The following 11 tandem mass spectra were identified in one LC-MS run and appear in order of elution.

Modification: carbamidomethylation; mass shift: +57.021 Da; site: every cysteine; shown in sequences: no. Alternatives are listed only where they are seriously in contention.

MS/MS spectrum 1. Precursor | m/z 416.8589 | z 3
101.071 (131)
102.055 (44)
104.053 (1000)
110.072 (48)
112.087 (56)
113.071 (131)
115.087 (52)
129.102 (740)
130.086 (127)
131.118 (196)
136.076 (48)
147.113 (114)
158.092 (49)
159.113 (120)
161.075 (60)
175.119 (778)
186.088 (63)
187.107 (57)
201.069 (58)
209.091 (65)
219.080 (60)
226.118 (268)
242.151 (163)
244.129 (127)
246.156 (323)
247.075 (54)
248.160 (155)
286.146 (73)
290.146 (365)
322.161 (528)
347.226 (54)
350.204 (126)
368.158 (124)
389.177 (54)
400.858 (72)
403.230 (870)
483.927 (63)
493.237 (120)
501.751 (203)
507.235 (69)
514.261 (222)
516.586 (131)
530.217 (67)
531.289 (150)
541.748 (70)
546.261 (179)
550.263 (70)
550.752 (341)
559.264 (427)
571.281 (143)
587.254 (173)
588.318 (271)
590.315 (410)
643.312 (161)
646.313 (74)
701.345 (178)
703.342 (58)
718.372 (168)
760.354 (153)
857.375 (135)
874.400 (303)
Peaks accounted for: 175.12 [y1+ +R], 290.15 [y2+ +D], 403.23 [y3+ +L], 531.29 [y4+ +Q], 703.34 [y6+ +DG], 760.35 [y7+ +G], 874.40 [y8+ +N], 501.75 [y9++ +K], 559.26 [y10++ +D], 247.08 [b2+ +MD], 158.09 [y1-NH3+], 514.26 [y4-NH3+], 571.28 [y5-NH3+], 286.15 [y5-NH3++], 857.38 [y8-NH3+], 493.24 [y9-NH3++], 550.26 [y10-H2O++], 550.75 [y10-NH3++], 219.08 [a2+], 186.09 [int GQ], 242.15 [int QL], 244.13 [int DK], 101.07 [imm. Q], 104.05 [imm. M], 112.09 [imm. R-NH3]
Assignment: MDKNGDGQLDR (prob. 99%)
PTMs: none; Matched intensity: 52%

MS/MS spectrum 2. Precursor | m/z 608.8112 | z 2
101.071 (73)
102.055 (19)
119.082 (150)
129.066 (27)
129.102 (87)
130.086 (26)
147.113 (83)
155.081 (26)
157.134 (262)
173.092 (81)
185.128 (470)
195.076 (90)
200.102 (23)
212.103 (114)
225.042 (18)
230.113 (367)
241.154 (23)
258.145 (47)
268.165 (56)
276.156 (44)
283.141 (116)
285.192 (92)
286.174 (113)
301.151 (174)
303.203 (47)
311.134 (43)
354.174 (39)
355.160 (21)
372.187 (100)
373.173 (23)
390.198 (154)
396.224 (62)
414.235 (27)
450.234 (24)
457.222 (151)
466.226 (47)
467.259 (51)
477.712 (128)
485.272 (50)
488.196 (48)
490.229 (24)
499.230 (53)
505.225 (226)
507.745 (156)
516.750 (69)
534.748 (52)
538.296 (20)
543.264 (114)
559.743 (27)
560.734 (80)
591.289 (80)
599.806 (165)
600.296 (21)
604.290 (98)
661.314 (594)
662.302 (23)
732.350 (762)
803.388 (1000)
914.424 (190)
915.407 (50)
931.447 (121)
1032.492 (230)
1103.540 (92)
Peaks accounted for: 147.11 [y1+ +K], 276.16 [y2+ +E], 390.20 [y3+ +N], 505.23 [y4+ +D], 604.29 [y5+ +V], 661.31 [y6+ +G], 732.35 [y7+ +A], 803.39 [y8+ +A], 931.45 [y9+ +Q], 466.23 [y9++], 1032.49 [y10+ +T], 516.75 [y10++], 1103.54 [y11+ +A], 185.13 [b2+ +LA], 286.17 [b3+ +T], 414.24 [b4+ +Q], 485.27 [b5+ +A], 129.10 [y1-H2O+], 130.09 [y1-NH3+], 258.15 [y2-H2O+], 372.19 [y3-H2O+], 373.17 [y3-NH3+], 488.20 [y4-NH3+], 914.42 [y9-NH3+], 457.22 [y9-H2O++], 507.75 [y10-H2O++], 543.26 [y11-H2O++], 268.17 [b3-H2O+], 396.22 [b4-H2O+], 467.26 [b5-H2O+], 538.30 [b6-H2O+], 157.13 [a2+], 599.81 [prec-H2O++], 600.30 [prec-NH3++], 129.07 [int AG], 155.08 [int AT-H2O], 173.09 [int AT], 200.10 [int QA], 212.10 [int TQ-H2O], 230.11 [int TQ], 283.14 [int ATQ-H2O], 301.15 [int ATQ], 101.07 [imm. Q], 102.06 [imm. E]
Assignment: LATQAAGVDNEK (prob. 99%)
PTMs: none; Matched intensity: 86%

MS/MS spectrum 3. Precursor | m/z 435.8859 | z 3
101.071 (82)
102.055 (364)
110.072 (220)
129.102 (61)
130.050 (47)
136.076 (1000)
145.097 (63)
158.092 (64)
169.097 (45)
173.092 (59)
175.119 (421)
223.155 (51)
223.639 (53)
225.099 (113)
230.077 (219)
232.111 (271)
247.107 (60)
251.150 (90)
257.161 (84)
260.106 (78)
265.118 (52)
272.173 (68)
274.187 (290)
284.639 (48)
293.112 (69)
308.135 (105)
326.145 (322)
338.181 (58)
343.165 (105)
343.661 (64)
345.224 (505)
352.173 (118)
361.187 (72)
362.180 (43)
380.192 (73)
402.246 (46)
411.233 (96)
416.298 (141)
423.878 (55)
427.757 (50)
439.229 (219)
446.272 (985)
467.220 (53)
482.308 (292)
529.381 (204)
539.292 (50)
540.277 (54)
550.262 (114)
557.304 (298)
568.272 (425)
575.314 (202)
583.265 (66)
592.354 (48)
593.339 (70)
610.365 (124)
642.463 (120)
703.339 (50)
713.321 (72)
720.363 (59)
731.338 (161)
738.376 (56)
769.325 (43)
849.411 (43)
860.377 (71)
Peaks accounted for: 175.12 [y1+ +R], 274.19 [y2+ +V], 345.22 [y3+ +A], 446.27 [y4+ +T], 223.64 [y4++], 575.31 [y5+ +E], 738.38 [y6+ +Y], 326.15 [b3+ +TSH], 439.23 [b4+ +I], 568.27 [b5+ +E], 284.64 [b5++], 731.34 [b6+ +Y], 860.38 [b7+ +E], 158.09 [y1-NH3+], 257.16 [y2-NH3+], 557.30 [y5-H2O+], 720.36 [y6-H2O+], 849.41 [y7-H2O+], 308.14 [b3-H2O+], 550.26 [b5-H2O+], 713.32 [b6-H2O+], 411.23 [a4+], 540.28 [a5+], 703.34 [a6+], 145.10 [int TA-CO], 173.09 [int TA], 223.16 [int HI-CO], 225.10 [int SH], 251.15 [int HI], 265.12 [int EY-CO], 293.11 [int EY], 338.18 [int SHI], 362.18 [int HIE-H2O], 380.19 [int HIE], 102.06 [imm. E], 110.07 [imm. H], 136.08 [imm. Y]
Assignment: TSHIEYETAVR (prob. 99%)
PTMs: none; Matched intensity: 73%

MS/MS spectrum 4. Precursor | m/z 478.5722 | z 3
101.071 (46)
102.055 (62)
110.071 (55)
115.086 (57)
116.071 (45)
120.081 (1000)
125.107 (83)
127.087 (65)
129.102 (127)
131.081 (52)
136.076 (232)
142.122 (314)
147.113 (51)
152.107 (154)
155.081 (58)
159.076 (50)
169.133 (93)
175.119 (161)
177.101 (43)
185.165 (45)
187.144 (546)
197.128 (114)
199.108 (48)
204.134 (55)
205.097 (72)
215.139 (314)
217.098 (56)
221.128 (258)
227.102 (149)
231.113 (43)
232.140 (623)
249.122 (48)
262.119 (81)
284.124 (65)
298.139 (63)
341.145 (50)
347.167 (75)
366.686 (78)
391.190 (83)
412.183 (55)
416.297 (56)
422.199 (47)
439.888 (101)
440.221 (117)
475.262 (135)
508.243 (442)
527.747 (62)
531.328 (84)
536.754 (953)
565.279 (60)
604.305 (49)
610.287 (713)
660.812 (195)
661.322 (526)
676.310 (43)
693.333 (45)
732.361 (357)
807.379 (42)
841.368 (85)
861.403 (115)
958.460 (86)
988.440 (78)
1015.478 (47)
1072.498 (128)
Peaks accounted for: 175.12 [y1+ +R], 232.14 [y2+ +G], 347.17 [y3+ +D], 475.26 [y4+ +K], 604.31 [y5+ +E], 661.32 [y6+ +G], 732.36 [y7+ +A], 366.69 [y7++], 861.40 [y8+ +E], 958.46 [y9+ +P], 1015.48 [y10+ +G], 508.24 [y10++], 1072.50 [y11+ +G], 536.75 [y11++], 610.29 [y12++ +F], 660.81 [y13++ +T], 215.14 [b2+ +LT], 422.20 [y8-H2O++], 527.75 [y11-H2O++], 197.13 [b2-H2O+], 187.14 [a2+], 127.09 [int GP-CO], 155.08 [int GP], 177.10 [int FG-CO], 199.11 [int PE-CO], 205.10 [int FG], 221.13 [int TF-CO], 227.10 [int PE], 231.11 [int TF-H2O], 249.12 [int TF], 262.12 [int FGG], 284.12 [int GPE], 298.14 [int PEA], 341.15 [int GGPE], 102.06 [imm. E], 120.08 [imm. F]
Assignment: LTFGGPEAGEKDGR (prob. 99%)
PTMs: none; Matched intensity: 77%

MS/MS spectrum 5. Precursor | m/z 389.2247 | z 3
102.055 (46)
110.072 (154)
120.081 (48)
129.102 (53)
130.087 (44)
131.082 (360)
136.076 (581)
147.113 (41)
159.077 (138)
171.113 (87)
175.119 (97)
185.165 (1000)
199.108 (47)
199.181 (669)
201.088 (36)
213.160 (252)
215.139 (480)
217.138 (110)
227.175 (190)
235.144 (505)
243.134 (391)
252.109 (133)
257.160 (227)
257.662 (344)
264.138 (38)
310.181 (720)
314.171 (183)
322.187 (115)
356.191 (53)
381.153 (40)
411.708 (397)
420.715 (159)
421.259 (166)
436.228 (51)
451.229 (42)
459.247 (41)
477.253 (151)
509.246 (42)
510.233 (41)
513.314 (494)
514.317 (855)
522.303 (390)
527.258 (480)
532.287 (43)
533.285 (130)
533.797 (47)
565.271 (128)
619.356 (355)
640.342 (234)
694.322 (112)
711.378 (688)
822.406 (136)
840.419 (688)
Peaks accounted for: 147.11 [y1+ +K], 527.26 [y4+ +HNE], 640.34 [y5+ +I], 711.38 [y6+ +A], 356.19 [y6++], 840.42 [y7+ +E], 420.72 [y7++], 477.25 [y8++ +I], 533.80 [y9++ +L], 213.16 [b2+ +VL], 129.10 [y1-H2O+], 130.09 [y1-NH3+], 509.25 [y4-H2O+], 510.23 [y4-NH3+], 822.41 [y7-H2O+], 411.71 [y7-H2O++], 185.17 [a2+], 314.17 [int IEA], 322.19 [int AIH], 381.15 [int HNE], 436.23 [int AIHN], 451.23 [int EAIH], 102.06 [imm. E], 110.07 [imm. H]
Assignment: VLIEAIHNEK (prob. 99%)
PTMs: none; Matched intensity: 39%

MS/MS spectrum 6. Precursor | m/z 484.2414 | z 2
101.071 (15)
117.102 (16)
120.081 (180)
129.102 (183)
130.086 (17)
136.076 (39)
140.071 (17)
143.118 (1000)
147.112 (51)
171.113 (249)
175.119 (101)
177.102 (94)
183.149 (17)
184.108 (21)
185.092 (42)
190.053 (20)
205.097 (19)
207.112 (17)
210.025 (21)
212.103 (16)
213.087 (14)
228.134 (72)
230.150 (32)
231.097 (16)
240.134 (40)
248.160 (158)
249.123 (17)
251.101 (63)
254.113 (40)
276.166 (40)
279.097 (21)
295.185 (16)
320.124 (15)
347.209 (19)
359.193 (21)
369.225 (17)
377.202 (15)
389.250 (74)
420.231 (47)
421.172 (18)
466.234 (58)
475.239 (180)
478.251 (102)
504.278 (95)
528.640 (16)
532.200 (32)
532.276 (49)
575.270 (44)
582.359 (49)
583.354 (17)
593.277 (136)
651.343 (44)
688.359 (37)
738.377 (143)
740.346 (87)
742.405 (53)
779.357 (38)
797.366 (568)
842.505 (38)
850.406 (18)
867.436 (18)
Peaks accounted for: 147.11 [y1+ +K], 248.16 [y2+ +T], 377.20 [y3+ +E], 478.25 [y4+ +T], 593.28 [y5+ +D], 740.35 [y6+ +F], 797.37 [y7+ +G], 171.11 [b2+ +GL], 228.13 [b3+ +G], 129.10 [y1-H2O+], 130.09 [y1-NH3+], 230.15 [y2-H2O+], 359.19 [y3-H2O+], 575.27 [y5-H2O+], 779.36 [y7-H2O+], 143.12 [a2+], 475.24 [prec-H2O++], 177.10 [int GF-CO], 205.10 [int GF], 213.09 [int TE-H2O], 231.10 [int TE], 320.12 [int GFD], 421.17 [int GFDT], 120.08 [imm. F]
Assignment: GLGFDTETK (prob. 99%)
PTMs: none; Matched intensity: 70%

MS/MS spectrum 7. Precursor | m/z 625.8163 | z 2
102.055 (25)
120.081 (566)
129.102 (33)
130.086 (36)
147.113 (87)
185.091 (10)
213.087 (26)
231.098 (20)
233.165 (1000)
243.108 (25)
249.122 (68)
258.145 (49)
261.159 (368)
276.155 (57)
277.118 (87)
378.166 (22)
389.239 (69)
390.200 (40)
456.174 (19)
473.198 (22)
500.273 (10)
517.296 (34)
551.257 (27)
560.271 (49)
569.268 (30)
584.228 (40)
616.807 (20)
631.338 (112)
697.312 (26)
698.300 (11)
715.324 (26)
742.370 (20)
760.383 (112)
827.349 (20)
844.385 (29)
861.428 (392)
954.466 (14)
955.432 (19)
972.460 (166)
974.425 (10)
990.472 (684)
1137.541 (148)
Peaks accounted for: 147.11 [y1+ +K], 276.16 [y2+ +E], 389.24 [y3+ +L], 517.30 [y4+ +Q], 631.34 [y5+ +N], 760.38 [y6+ +E], 861.43 [y7+ +T], 990.47 [y8+ +E], 1137.54 [y9+ +F], 569.27 [y9++], 261.16 [b2+ +LF], 390.20 [b3+ +E], 129.10 [y1-H2O+], 130.09 [y1-NH3+], 258.15 [y2-H2O+], 500.27 [y4-NH3+], 742.37 [y6-H2O+], 972.46 [y8-H2O+], 560.27 [y9-H2O++], 844.39 [b7-H2O+], 233.17 [a2+], 616.81 [prec-H2O++], 213.09 [int ET-H2O], 231.10 [int ET], 243.11 [int NQ], 249.12 [int FE-CO], 277.12 [int FE], 378.17 [int FET], 473.20 [int TENQ], 102.06 [imm. E], 120.08 [imm. F]
Assignment: LFETENQLEK (prob. 99%)
PTMs: none; Matched intensity: 95%

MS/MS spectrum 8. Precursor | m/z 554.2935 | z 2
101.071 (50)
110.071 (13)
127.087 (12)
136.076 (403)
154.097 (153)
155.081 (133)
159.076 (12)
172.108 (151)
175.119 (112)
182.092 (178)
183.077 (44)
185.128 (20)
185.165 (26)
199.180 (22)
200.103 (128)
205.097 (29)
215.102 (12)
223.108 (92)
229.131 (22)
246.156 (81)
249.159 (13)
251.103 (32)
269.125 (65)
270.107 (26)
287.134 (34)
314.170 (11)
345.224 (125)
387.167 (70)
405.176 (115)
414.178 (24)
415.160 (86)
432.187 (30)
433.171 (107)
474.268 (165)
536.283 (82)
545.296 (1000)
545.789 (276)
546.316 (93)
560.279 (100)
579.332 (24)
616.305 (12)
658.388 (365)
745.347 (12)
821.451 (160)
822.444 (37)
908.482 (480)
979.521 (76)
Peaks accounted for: 175.12 [y1+ +R], 246.16 [y2+ +A], 345.22 [y3+ +V], 474.27 [y4+ +E], 658.39 [y6+ +LA], 821.45 [y7+ +Y], 908.48 [y8+ +S], 979.52 [y9+ +A], 200.10 [b2+ +QA], 287.13 [b3+ +S], 229.13 [y2-NH3+], 182.09 [b2-H2O+], 183.08 [b2-NH3+], 269.13 [b3-H2O+], 270.11 [b3-NH3+], 432.19 [b4-H2O+], 433.17 [b4-NH3+], 616.31 [b6-H2O+], 745.35 [b7-H2O+], 101.07 [a1+], 172.11 [a2+], 159.08 [int AS], 185.13 [int LA], 223.11 [int SY-CO], 251.10 [int SY], 314.17 [int LAE], 136.08 [imm. Y]
Assignment: QASYLAEVAR (prob. 99%)
PTMs: none; Matched intensity: 56%

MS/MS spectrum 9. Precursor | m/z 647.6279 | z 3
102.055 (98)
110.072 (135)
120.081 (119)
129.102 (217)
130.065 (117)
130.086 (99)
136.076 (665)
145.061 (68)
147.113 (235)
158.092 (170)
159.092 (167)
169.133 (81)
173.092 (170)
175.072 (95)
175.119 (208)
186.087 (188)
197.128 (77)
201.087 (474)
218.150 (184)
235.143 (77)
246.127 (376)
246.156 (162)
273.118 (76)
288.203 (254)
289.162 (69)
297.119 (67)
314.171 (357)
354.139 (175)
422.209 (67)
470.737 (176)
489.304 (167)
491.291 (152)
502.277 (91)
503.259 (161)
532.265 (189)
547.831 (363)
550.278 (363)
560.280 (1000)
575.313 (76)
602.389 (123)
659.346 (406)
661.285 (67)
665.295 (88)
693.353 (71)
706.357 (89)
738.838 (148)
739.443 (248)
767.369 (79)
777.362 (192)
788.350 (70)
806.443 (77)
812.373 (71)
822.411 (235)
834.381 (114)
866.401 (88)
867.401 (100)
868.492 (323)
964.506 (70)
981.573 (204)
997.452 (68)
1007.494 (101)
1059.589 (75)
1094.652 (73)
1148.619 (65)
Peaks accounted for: 175.12 [y1+ +R], 288.20 [y2+ +I], 767.37 [y6+], 997.45 [y8+ +TE], 834.38 [y14++], 158.09 [y1-NH3+], 246.13 [a2+], 102.06 [imm. E], 110.07 [imm. H], 120.08 [imm. F], 136.08 [imm. Y]
Assignment: CLTVFHADTEYNSDIR (prob. 85%)
PTMs: only the fixed ones; Matched intensity: 20%

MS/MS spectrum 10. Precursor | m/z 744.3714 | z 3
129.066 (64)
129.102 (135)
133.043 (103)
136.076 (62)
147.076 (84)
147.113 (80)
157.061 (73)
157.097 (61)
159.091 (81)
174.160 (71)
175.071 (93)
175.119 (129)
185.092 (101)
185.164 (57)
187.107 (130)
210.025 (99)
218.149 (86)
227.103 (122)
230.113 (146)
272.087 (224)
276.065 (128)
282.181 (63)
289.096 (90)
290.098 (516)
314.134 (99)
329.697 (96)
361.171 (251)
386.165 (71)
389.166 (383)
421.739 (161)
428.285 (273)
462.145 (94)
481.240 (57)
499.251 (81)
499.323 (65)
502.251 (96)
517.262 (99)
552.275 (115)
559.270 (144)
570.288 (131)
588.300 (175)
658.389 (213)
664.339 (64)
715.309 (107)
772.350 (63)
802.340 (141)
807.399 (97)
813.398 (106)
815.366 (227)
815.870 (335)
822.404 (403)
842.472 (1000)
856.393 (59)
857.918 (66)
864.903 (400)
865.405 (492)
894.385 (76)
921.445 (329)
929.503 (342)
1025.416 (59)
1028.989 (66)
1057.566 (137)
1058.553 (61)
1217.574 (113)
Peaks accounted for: 175.12 [y1+ +R], 658.39 [y6+], 329.70 [y6++], 842.47 [y8+ +PS], 421.74 [y8++], 929.50 [y9+ +S], 1057.57 [y10+ +Q], 822.40 [y15++], 857.92 [y16++ +A], 175.07 [b2+ +SS], 517.26 [b5+ +TQL], 588.30 [b6+ +A], 813.40 [y15-H2O++], 157.06 [b2-H2O+], 386.17 [b4-H2O+], 499.25 [b5-H2O+], 570.29 [b6-H2O+], 147.08 [a2+], 282.18 [int LAP], 314.13 [int PES], 715.31 [int PESLCQ], 133.04 [imm. C(cam)]
Assignment: SSTQLAPESLCQSPSPSSLVR (prob. 90%)
PTMs: only the fixed ones; Matched intensity: 38%

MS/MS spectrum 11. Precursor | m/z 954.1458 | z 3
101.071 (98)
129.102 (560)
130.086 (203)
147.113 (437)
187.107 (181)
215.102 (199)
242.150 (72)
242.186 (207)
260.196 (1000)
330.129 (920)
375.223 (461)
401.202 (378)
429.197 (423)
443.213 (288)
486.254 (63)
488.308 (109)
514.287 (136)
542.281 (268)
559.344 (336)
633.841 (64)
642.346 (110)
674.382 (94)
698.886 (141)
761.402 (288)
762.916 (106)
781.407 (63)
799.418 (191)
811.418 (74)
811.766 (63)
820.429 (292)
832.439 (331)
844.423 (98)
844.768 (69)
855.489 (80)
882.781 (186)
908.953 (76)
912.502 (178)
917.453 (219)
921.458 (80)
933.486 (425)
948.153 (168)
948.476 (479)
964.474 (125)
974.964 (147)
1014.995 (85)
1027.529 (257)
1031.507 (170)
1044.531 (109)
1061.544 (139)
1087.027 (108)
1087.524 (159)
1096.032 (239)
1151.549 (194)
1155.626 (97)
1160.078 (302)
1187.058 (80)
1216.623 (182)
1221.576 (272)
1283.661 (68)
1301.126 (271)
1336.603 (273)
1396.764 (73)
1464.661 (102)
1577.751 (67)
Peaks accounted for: 147.11 [y1+ +K], 260.20 [y2+ +L], 375.22 [y3+ +D], 488.31 [y4+ +I], 559.34 [y5+ +A], 761.40 [y7+ +SD], 832.44 [y8+ +A], 933.49 [y9+ +T], 1061.54 [y10+ +Q], 1221.58 [y11+ +C], 1336.60 [y12+ +D], 1464.66 [y13+ +Q], 1577.75 [y14+ +L], 917.45 [y16++ +KQ], 974.96 [y17++ +D], 1031.51 [y18++ +L], 1096.03 [y19++ +E], 1160.08 [y20++ +K], 1216.62 [y21++ +L], 882.78 [y23+++ +DV], 215.10 [b2+ +VD], 330.13 [b3+ +D], 429.20 [b4+ +V], 542.28 [b5+ +L], 799.42 [b7+ +KE], 912.50 [b8+ +L], 1027.53 [b9+ +D], 1155.63 [b10+ +K], 642.35 [b11++ +Q], 1396.76 [b12+ +L], 698.89 [b12++], 762.92 [b13++ +Q], 820.43 [b14++ +D], 964.47 [b16++ +CQ], 1015.00 [b17++ +T], 1151.55 [b20++ +ASD], 1187.06 [b21++ +A], 1301.13 [b23++ +ID], 129.10 [y1-H2O+], 130.09 [y1-NH3+], 242.19 [y2-H2O+], 1087.03 [y19-H2O++], 1087.52 [y19-NH3++], 781.41 [b7-H2O+], 811.42 [b14-H2O++], 187.11 [a2+], 401.20 [a4+], 514.29 [a5+], 948.48 [prec-NH3+++], 242.15 [int QL], 443.21 [int DDVL], 486.25 [int KELD], 101.07 [imm. Q]
Assignment: VDDVLKELDKQLQDCQTASDAIDLK (prob. 99%)
PTMs: only the fixed ones; Matched intensity: 93%

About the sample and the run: The origin of the sample is Toxoplasma gondii RH. The sample: strain: RH Δku80 TATi; material: tachyzoites; treatment: biotin; dose: 150 µM; time: 24 h; medium: ED1 medium in human foreskin fibroblasts; extract: streptavidin pulldown. The protease here was trypsin. Acquisition instrument: Q Exactive.